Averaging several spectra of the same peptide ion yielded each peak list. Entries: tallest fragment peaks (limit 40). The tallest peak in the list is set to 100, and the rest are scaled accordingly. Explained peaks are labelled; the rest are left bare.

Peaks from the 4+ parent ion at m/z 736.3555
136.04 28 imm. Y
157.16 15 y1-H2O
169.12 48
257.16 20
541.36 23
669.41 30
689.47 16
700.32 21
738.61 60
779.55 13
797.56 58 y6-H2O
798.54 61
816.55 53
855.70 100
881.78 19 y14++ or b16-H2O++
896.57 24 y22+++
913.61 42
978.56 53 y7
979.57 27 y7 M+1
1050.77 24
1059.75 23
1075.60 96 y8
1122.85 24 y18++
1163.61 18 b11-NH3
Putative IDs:
- SAPAEDQQQPQRPSLFSPYQMPHFR: 60%

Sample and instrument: This sample is of Zea mays origin. Fragmentation was done with HCD. Low-resolution MS/MS; allow 0.5 m/z on fragment masses.